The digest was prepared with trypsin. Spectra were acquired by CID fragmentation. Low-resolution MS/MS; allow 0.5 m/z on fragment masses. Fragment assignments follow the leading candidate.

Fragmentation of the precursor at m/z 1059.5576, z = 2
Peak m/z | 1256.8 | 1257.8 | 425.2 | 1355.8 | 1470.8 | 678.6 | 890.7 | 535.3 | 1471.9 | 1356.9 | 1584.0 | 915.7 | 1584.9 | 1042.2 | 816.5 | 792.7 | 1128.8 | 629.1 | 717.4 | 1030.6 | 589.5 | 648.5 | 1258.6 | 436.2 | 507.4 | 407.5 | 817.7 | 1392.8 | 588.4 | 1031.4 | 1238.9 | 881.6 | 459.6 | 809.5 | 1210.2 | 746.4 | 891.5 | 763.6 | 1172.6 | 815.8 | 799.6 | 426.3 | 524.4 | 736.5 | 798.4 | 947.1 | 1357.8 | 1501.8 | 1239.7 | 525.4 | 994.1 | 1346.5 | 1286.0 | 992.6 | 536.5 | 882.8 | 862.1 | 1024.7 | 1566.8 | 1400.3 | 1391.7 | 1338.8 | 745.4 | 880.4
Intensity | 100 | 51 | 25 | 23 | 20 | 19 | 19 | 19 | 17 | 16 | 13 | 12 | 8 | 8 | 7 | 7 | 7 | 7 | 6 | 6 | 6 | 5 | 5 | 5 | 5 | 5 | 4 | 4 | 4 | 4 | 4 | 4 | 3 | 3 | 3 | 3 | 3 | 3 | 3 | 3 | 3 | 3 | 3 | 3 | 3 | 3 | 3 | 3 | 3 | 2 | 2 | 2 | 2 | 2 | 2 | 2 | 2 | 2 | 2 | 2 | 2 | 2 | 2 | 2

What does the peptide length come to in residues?
A total of 19 residues.

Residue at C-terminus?
The residue is lysine (K).

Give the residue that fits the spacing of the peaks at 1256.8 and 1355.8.
The spacing of 99.0 matches valine (V), whose residue mass is 99.1.

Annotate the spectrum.
436.2 is b(4)+, 507.4 is a(5)+, 535.3 is b(5)+, 536.5 is b(5)+ isotope, 588.4 is y(5)+, 629.1 is y(11)++, 648.5 is b(6)+, 678.6 is y(12)++, 717.4 is y(6)+, 745.4 is b(7)-H2O+, 746.4 is b(7)-NH3+, 763.6 is b(7)+, 792.7 is y(14)++, 798.4 is y(7)-H2O+, 799.6 is y(7)-NH3+, 816.5 is y(7)+, 817.7 is y(7)+ isotope, 890.7 is y(16)++, 915.7 is y(8)+, 947.1 is y(17)++, 1030.6 is y(9)+, 1238.9 is y(11)-H2O+, 1256.8 is y(11)+, 1257.8 is y(11)+ isotope, 1338.8 is y(12)-NH3+, 1355.8 is y(12)+, 1356.9 is y(12)+ isotope, 1470.8 is y(13)+, 1471.9 is y(13)+ isotope, 1566.8 is y(14)-NH3+, 1584.0 is y(14)+, 1584.9 is y(14)+ isotope

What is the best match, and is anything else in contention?
(pyro)-QNLPVLDVPEDVVEEGVRK, 99%

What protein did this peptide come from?
Transketolase (tkt, P66962), residues 520 to 538.

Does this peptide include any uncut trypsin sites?
Yes; the enzyme missed 1, after R18.

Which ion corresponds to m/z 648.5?
What appears at m/z 648.5 is b(6)+, namely the first 6 residues (QNLPVL), charge 1+.

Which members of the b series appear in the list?
b4, b5, b6 and b7.